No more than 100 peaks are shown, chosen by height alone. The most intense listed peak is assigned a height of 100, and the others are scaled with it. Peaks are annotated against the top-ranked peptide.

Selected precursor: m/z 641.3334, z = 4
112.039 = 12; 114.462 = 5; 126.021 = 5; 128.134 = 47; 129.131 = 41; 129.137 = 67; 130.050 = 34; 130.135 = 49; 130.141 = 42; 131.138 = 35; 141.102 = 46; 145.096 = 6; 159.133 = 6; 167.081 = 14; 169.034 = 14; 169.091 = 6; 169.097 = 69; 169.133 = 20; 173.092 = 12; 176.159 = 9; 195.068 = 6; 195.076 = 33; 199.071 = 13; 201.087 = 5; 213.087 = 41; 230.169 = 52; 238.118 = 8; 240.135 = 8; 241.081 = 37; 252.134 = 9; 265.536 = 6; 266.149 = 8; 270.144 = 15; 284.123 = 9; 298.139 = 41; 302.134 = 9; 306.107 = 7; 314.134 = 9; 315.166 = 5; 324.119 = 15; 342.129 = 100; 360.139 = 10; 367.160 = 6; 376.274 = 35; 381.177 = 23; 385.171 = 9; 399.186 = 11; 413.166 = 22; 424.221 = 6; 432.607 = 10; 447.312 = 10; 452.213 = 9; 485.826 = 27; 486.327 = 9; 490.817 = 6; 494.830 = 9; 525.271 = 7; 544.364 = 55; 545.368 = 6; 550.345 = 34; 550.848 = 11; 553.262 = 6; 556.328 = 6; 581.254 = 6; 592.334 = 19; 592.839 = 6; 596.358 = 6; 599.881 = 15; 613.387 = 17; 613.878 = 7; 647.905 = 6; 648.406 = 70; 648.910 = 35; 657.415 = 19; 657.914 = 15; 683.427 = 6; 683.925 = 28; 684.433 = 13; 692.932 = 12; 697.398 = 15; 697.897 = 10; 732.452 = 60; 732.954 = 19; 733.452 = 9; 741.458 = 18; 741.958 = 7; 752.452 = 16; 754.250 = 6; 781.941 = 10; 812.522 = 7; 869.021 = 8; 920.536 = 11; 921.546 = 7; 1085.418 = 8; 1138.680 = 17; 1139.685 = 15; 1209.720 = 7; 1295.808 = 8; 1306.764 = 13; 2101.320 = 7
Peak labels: 376.27 y1; 447.31 y2; 544.36 y3; 697.40 y8^2; 360.14 b3; 613.39 y4-98; 485.83 y5-98^2; 550.35 y6-98^2; 599.88 y7-98^2; 1295.81 y8-98; 648.41 y8-98^2; 683.93 y9-98^2; 732.45 y10-98^2; 869.02 y13-98^2; 241.08 b2-18; 342.13 b3-18; 413.17 b4-18; 581.25 b6-18; 240.14 int(APA); 252.13 int(TAP-18); 266.15 int(PAP); 270.14 int(TAP); 284.12 int(ETA-18); 298.14 int(PAE); 302.13 int(ETA); 399.19 int(ETAP); 683.43 int(PVEK(+229.16)); 230.17 intact tag; 128.13 tag reporter; 129.13 tag reporter; 129.14 tag reporter; 130.14 tag reporter; 130.14 tag reporter; 131.14 tag reporter; 486.33 y5-98^2 isotope; 545.37 y3 isotope; 550.85 y6-98^2 isotope; 648.91 y8-98^2 isotope; 684.43 y9-98^2 isotope; 697.90 y8^2 isotope; 732.95 y10-98^2 isotope; 733.45 y10-98^2 2nd isotope
Best candidate: (+42.01)-SETAPAETATPAPVEK(+229.16)S(+79.97)PAK(+229.16) (prob. 99%)
Molecular formula: C103[13C]8H183N24[15N]2O40P; Calculated mass: 2561.3032 Da; Explained intensity: 60%; Protein: Histone H1.5 (H1-5, P16401); Location: 2-21; Protein's organism: Homo sapiens; Observed mass: 2561.304 Da; Order not fixed by the main ion series: S1-T3, A4-A12, P13-S17

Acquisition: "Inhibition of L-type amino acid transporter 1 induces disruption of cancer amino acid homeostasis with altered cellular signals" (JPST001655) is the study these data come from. The sample derives from Homo sapiens. Tryptic phosphopeptides enriched by Fe(III)-IMAC, TMT 10-plex labeled, mixed, high pH C18 fractionated; nano LC-MS/MS on Q Exactive, MS2-based TMT quantitation. The enzyme used for digestion was trypsin. Instrument used: Q Exactive.